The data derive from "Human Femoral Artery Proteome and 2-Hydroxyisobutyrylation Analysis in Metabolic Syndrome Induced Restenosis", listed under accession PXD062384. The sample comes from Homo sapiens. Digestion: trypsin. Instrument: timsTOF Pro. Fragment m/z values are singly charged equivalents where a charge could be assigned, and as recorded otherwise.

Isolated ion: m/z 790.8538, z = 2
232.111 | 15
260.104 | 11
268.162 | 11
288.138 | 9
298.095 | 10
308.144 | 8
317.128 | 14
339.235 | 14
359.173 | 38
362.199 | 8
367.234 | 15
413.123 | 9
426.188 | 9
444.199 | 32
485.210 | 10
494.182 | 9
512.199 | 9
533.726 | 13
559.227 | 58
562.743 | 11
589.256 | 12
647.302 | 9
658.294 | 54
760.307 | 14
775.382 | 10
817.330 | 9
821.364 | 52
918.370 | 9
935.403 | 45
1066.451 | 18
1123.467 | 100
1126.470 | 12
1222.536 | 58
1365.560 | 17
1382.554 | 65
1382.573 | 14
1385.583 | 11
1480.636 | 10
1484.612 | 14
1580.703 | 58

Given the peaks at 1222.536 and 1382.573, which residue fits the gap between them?
Peak-to-peak difference 160.037; matches cysteine (C) with carbamidomethylation, residue mass 160.031.

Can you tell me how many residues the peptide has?
13 residues in total.

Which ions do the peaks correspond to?
444.199: y3
559.227: y4
658.294: y5
821.364: y6
935.403: y7
1066.451: y8
533.726: y8^2
1123.467: y9
1222.536: y10
1382.573: y11
359.173: b3
426.188: y3-H2O
918.370: y7-NH3
1365.560: y11-NH3
1580.703: parent
232.111: internal VC(cam)-CO
260.104: internal VC(cam)
288.138: internal VGM
298.095: internal HC(cam)
317.128: internal C(cam)VG
413.123: internal DHC(cam)

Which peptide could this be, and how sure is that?
* VVC(cam)VGMNYVDHC(cam)K (very strong, 99%)

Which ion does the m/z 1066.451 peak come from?
That peak, m/z 1066.451, is y8: the last 8 residues (MNYVDHCK), charge 1+.

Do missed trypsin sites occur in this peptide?
Zero missed sites.